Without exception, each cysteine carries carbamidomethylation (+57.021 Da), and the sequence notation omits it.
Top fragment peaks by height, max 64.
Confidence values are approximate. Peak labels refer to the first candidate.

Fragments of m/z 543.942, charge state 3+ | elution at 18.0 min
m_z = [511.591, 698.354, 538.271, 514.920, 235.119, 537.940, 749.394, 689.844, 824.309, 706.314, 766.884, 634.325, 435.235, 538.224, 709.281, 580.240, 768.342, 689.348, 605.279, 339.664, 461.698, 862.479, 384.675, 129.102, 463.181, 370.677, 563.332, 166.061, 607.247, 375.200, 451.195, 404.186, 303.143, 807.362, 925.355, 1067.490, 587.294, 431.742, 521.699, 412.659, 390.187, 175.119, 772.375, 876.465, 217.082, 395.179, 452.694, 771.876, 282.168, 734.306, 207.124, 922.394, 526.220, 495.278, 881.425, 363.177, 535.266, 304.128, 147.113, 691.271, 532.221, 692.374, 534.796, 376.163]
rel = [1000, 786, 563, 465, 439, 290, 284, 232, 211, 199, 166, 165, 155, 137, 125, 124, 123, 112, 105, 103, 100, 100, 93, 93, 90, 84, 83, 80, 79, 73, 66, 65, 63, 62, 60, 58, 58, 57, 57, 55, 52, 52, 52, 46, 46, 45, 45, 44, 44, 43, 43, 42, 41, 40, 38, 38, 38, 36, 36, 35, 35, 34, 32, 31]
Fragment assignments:
  175.119 y1 +R
  435.235 y3 +PY
  563.332 y4 +K
  282.168 y4++
  692.374 y5 +E
  749.394 y6 +G
  375.200 y6++
  862.479 y7 +L
  431.742 y7++
  634.325 y10++ +NQY
  698.354 y11++ +Q
  766.884 y12++ +H
  511.591 y12+++
  235.119 b2 +PH
  363.177 b3 +Q
  605.279 b5 +NQ
  303.143 b5++
  768.342 b6 +Y
  384.675 b6++
  881.425 b7 +L
  1067.490 b9 +GE
  689.348 y11-H2O++
  689.844 y11-NH3++
  376.163 b6-NH3++
  207.124 a2
  537.940 precursor-H2O+++
  538.271 precursor-NH3+++
Top hit: PHQNQYLGEKPYR
Confidence in the match: high, 99%
Mods: none | Elemental formula: C73H108N22O21 | Calculated mass: 1628.8059 Da | Bonds covered: 10 of 12 | Precursor neutral mass: 1628.804 Da | Residues whose order the peaks leave open: N4-Q5, P11-Y12

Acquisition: The technique used to fragment the peptides was HCD. These are synthetic peptides, not a digest.